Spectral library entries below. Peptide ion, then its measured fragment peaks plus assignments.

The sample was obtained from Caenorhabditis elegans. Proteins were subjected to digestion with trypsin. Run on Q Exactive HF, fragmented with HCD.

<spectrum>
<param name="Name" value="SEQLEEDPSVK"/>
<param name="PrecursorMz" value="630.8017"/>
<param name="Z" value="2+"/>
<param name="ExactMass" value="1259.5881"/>
<mzs>87.100 101.071 102.055 129.103 130.087 131.118 147.113 189.087 197.128 214.155 217.082 218.149 225.123 242.150 345.139 430.266 446.262 458.222 602.340 674.337 803.383 916.461 917.453 1018.529</mzs>
<intensities>15 75 9 32 8 51 41 49 12 13 55 14 14 74 39 100 11 9 33 9 48 33 11 51</intensities>
<label>"" "imm Q" "imm E" "y1-18" "y1-17" "" "y1" "a2" "" "internal-QL-28" "b2" "" "" "internal-QL" "b3" "y4" "" "b4" "" "y6" "y7" "y8" "" ""</label>
</spectrum>
Certainty: 0.99

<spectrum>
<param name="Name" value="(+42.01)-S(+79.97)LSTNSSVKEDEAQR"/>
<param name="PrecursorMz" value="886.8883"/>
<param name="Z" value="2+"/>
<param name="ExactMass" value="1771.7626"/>
<mzs>129.103 175.119 197.129 225.123 228.610 294.145 303.179 312.156 374.214 377.183 395.193 503.257 509.236 527.247 596.271 614.278 618.288 631.800 665.291 666.284 682.327 683.303 725.847 747.326 782.386 811.378 819.891 822.896 828.898 829.392 837.899 846.903 847.404 875.421 974.492 1057.515 1061.519 1148.549 1172.546 1245.569 1262.603 1363.646 1450.692</mzs>
<intensities>1 6 9 11 1 4 1 6 6 3 6 10 2 3 1 5 6 4 3 1 5 1 5 11 5 2 4 2 10 15 100 1 1 14 7 3 8 8 2 1 5 3 1</intensities>
<label>"" "y1" "" "b2-98" "" "" "y2" "b3-98" "y3" "" "" "y4" "" "b5-98" "" "b6-98" "y5" "y11(2+)" "" "" "y12(2+)" "" "y13(2+)" "y6" "y14(2+)" "" "" "" "" "" "precursor-98(2+)" "" "" "y7" "y8" "b10-98" "y9" "y10" "b11-98" "y11-17" "y11" "y12" "y13"</label>
</spectrum>
Certainty: 0.99